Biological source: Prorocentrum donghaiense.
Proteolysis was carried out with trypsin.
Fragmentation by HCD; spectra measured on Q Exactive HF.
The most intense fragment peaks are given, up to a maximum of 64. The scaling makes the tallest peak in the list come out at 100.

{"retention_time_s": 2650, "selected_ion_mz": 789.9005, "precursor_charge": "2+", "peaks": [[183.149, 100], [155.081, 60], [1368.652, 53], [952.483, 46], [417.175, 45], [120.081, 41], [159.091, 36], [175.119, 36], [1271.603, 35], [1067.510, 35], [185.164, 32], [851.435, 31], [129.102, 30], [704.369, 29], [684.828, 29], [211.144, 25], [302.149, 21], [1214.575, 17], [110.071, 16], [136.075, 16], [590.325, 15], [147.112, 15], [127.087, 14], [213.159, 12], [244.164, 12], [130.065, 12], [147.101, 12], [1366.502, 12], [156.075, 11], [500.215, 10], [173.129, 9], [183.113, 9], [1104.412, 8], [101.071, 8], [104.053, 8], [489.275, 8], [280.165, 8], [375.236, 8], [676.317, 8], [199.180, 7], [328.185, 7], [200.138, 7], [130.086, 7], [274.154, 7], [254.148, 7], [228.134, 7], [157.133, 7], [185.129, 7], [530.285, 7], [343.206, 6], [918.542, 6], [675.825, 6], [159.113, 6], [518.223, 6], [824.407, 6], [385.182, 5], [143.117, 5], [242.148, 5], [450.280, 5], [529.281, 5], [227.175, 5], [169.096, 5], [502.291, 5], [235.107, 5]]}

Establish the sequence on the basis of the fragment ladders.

The precursor has m/z 789.9005 and charge 2+, which gives a neutral mass of 1577.786 Da.

y ladder, starting at 19.018 for water plus a proton, read from the C-terminus:
y1 175.119: +156.101 = R
y3 375.236: +200.117 = a gap that fits L/I + S, or T + V (order open)
y4 489.275: +114.039 = N
y5 590.325: +101.050 = T
y6 704.369: +114.044 = N
y7 851.435: +147.066 = F
y8 952.483: +101.048 = T
y9 1067.510: +115.027 = D
y10 1214.575: +147.065 = F
y11 1271.603: +57.028 = G
y12 1368.652: +97.049 = P
From the final y ion to the whole peptide (MH+): 210.14 = a gap that fits L/I + P (order open)

These singly charged ions give only part of the sequence: [210.14]PGFDTFNTN[200.117]R.

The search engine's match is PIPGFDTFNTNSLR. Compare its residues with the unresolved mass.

Gap 210.14 -> PI (210.137)
Gap 200.117 -> SL (200.116)
The peptide's calculated mass is 1577.784 Da.

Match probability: 0.99
Explained peaks: {"175.119": "y1 +R", "375.236": "y3 +SL", "489.275": "y4 +N", "590.325": "y5 +T", "704.369": "y6 +N", "851.435": "y7 +F", "952.483": "y8 +T", "1067.510": "y9 +D", "1214.575": "y10 +F", "1271.603": "y11 +G", "1368.652": "y12 +P", "684.828": "y12^2", "211.144": "b2 +PI", "675.825": "y12-H2O^2", "676.317": "y12-NH3^2", "183.149": "a2", "127.087": "PG-CO internal", "155.081": "PG internal", "302.149": "PGF internal", "417.175": "PGFD internal", "518.223": "PGFDT internal", "120.081": "Imm-F"}